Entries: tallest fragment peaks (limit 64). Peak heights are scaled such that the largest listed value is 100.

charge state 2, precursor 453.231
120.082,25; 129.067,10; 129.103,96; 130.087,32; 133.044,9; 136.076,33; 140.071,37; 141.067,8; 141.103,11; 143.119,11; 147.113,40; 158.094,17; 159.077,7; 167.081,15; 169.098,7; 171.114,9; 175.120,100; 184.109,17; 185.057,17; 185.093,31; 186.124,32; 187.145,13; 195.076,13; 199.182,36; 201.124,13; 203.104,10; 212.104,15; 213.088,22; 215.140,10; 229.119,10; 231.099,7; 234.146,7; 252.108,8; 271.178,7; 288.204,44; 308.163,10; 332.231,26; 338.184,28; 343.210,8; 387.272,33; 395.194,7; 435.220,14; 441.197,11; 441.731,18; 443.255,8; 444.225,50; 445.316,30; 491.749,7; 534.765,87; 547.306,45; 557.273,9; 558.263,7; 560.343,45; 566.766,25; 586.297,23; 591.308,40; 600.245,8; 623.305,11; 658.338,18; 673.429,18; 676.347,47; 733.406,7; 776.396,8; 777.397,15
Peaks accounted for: 175.120 = y1+; 288.204 = y2+; 387.272 = y3+; 547.306 = y4+; 676.347 = y5+; 777.397 = y6+; 158.094 = y1-NH3+; 271.178 = y2-NH3+; 658.338 = y5-H2O+; 212.104 = b2-H2O+; 213.088 = b2-NH3+; 600.245 = b5-H2O+; 444.225 = parent-H2O++; 133.044 = Imm-C(cam)
Leading candidate: QTEC(cam)VIR
Assignment confidence: 0.99
Modified residues: carbamidomethylation on C4; Theoretical neutral mass: 904.4437 Da; Bond coverage: 6 of 6; Measured neutral mass: 904.447 Da

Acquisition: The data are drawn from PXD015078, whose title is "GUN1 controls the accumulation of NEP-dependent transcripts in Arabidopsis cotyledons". The origin of the sample is Arabidopsis thaliana. Sample conditions: strain: Col-0; genotype: wild type; material: seedlings (cotyledons); treatment: none (no lincomycin); time: 6 days after sowing; extract: soluble protein fraction. Proteins were subjected to digestion with trypsin. The instrument used was Q Exactive.